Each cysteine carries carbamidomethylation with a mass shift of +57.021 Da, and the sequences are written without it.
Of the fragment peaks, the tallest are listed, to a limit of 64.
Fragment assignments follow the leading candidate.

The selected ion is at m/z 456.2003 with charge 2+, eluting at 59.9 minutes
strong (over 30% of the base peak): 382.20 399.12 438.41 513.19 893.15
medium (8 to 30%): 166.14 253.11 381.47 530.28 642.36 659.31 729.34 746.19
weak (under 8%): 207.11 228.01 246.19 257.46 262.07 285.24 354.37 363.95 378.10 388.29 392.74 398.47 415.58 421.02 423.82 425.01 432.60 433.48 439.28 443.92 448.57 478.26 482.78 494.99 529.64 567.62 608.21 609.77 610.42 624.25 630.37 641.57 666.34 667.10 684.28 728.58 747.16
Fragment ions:
166.14  y1 +F
253.11  y2 +S
382.20  y3 +E
513.19  y4 +M
684.28  y6 +GN
228.01  b3 +GGL
285.24  b4 +G
399.12  b5 +N
530.28  b6 +M
659.31  b7 +E
746.19  b8 +S
642.36  b7-NH3
729.34  b8-NH3
747.16  b8 iso1
Putative peptide: GGLGNMESF (0.99)
Mods: none; Monoisotopic mass: 910.3855 Da; Precursor mass error: +0.6 ppm; From protein: Major ampullate spidroin 3B variant 1 (MaSp3B1, A0A8X6QY90); Protein positions: 30-38; Organism: Nephila pilipes; Precursor neutral mass: 910.386 Da; Peptide ends: one end was not made by the enzyme; Residues the ladder does not order: G1-L3

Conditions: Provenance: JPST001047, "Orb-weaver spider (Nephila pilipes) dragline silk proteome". The sample analysed here came from Nephila pilipes. The proteins had been digested by trypsin. The instrument in this experiment was LTQ Orbitrap. Fragments were measured at unit resolution, so match them within 0.5 m/z.